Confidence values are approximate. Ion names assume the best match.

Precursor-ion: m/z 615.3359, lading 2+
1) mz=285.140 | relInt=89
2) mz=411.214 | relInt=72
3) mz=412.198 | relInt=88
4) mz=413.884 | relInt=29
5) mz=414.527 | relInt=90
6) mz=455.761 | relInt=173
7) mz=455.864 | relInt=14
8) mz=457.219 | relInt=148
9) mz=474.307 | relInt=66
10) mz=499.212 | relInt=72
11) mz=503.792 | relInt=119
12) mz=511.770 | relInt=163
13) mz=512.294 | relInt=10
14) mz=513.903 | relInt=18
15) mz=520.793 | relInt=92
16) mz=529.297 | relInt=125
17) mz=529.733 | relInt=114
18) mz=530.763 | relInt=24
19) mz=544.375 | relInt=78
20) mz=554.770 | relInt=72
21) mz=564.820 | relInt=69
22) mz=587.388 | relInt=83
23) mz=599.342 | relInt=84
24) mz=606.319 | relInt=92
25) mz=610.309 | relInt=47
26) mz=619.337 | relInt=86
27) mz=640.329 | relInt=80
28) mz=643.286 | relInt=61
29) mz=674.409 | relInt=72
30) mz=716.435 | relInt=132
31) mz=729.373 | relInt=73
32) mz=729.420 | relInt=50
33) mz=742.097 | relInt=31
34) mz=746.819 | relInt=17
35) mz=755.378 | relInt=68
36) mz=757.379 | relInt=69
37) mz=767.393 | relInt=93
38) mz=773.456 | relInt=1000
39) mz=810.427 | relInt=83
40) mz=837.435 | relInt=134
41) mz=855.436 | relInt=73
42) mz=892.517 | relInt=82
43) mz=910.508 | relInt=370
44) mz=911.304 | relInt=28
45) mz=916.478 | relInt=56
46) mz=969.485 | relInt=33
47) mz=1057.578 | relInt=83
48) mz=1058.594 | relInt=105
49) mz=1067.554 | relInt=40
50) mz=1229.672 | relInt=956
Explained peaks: {"y4": 474.31, "y5": 587.39, "y6": 716.44, "y7": 773.46, "y8": 910.51, "y8^2": 455.76, "y9": 1057.58, "y9^2": 529.30, "y10^2": 564.82, "b4": 457.22, "b6": 643.29, "b8": 855.44, "y8-H2O": 892.52, "b8-H2O": 837.44, "parent-H2O^2": 606.32, "parent": 1229.67}
Suggested sequence: TAFHGEIVTVR
Confidence: high
Competing matches: n/a
Modified residues: none
Calculated monoisotopic mass: 1228.6564 Da
Error: +0.7 ppm
Intensity explained: 62%
Bonds covered: 8 of 10
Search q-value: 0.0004
Residues the ladder does not order: T9-R11

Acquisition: The enzyme used for digestion was trypsin.